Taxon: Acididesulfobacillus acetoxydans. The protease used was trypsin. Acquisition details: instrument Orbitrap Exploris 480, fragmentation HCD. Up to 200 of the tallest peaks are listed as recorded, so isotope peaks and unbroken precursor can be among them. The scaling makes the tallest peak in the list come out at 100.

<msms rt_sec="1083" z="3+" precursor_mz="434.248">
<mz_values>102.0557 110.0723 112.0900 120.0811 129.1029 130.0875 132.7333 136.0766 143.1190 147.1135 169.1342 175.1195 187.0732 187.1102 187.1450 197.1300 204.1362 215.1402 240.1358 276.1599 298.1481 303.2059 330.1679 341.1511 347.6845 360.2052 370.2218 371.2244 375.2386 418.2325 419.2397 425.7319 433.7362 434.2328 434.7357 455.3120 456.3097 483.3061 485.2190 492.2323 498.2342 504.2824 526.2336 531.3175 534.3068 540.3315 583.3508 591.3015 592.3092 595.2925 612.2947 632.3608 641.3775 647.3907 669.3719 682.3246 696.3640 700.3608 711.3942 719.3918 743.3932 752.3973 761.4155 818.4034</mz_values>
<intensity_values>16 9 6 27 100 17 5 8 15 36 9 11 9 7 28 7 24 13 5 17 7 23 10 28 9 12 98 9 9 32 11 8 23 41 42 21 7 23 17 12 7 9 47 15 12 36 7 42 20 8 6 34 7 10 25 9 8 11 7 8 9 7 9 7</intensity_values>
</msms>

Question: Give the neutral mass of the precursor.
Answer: Neutral mass = 3 × (m/z − 1.00728) = 1299.722 Da.

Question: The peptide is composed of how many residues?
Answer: The peptide has 12 residues.

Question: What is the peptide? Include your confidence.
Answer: RVNLGETLDVGK
Probability correct: 0.99

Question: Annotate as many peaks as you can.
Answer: y1 (147.1135), y2 (204.1362), y3 (303.2059), y4 (418.2325), y5 (531.3175), y6 (632.3608), y7 (761.4155), b3 (370.2218), b4 (483.3061), b5 (540.3315), b6 (669.3719), y1-H2O (129.1029), y1-NH3 (130.0875), y2-NH3 (187.1102), y7-H2O (743.3932), b2-NH3^2 (120.0811), a4 (455.3120), a6 (641.3775), int(GE) (187.0732), int(TL-CO) (187.1450), int(TL-H2O) (197.1300), int(TL) (215.1402), int(TLD) (330.1679), Imm-E (102.0557), b3+i (371.2244), y4+i (419.2397)